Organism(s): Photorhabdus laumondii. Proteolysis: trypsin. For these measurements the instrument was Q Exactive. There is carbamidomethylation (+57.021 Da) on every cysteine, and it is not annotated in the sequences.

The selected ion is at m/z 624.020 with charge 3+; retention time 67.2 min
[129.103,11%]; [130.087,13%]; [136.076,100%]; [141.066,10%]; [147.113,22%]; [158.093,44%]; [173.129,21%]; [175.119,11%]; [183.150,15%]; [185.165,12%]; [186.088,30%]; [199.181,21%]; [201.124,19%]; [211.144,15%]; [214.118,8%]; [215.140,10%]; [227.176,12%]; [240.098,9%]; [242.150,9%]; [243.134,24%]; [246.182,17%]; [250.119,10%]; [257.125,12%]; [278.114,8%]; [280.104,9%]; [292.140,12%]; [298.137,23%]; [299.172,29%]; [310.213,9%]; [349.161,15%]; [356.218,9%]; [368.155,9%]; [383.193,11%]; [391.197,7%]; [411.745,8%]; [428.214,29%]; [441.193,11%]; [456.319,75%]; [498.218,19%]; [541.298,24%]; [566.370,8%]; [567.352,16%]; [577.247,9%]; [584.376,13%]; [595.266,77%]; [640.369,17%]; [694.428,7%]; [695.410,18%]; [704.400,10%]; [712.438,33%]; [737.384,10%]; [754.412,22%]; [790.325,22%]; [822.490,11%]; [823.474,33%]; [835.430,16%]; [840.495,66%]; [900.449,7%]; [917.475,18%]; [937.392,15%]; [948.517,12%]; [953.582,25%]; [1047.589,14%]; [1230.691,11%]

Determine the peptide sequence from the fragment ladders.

The precursor ion (m/z 624.020, charge 3+) has a neutral mass of 1869.038 Da.

y series read C-terminus first; origin at water plus a proton (19.018):
y1 147.113: +128.095 = K
y2 246.182: +99.069 = V
y4 456.319: +210.137 = possibly L/I + P (order not shown)
y5 584.376: +128.057 = Q
y6 712.438: +128.062 = Q
y7 840.495: +128.057 = Q
y8 953.582: +113.087 = L/I
y10 1230.691: +277.109 = possibly N + Y (order not shown)
The gap from the last y ion to the whole peptide (MH+) is 639.35, which corresponds to residues not identified by this step

b ladder from the N-terminus, baseline proton = 1.007:
b2 186.088: +185.081 = possibly A + N, or G + Q (order not shown)
b3 299.172: +113.084 = L/I
b4 428.214: +129.042 = E
b5 541.298: +113.084 = L/I
b6 640.369: +99.071 = V
b7 754.412: +114.043 = N
b8 917.475: +163.063 = Y

Putting the steps together: (185.081 Da)LELVNYLQQQ(210.137 Da)VK. This is not a full sequence. L = Leu or Ile.

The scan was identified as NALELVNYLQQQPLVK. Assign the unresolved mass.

Gap 185.081 -> NA (185.080)
Gap 210.137 -> PL (210.137)
The whole peptide comes to 1869.036 Da, against 1869.038 measured.

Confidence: very high, 99%
Fragment matches:
  129.103 y1-18
  130.087 y1-17
  136.076 imm Y
  147.113 y1
  158.093 a2
  183.150 PL-28 internal
  186.088 b2
  211.144 PL internal
  214.118 VN internal
  215.140 LE-28 internal
  242.150 LQ internal
  243.134 LE internal
  246.182 y2
  250.119 NY-28 internal
  257.125 QQ internal
  278.114 NY internal
  299.172 b3
  310.213 PLV internal
  356.218 LEL internal
  391.197 NYL internal
  428.214 b4
  456.319 y4
  541.298 b5
  567.352 y5-17
  584.376 y5
  640.369 b6
  695.410 y6-17
  712.438 y6
  737.384 b7-17
  754.412 b7
  823.474 y7-17
  840.495 y7
  900.449 b8-17
  917.475 b8
  953.582 y8
  1230.691 y10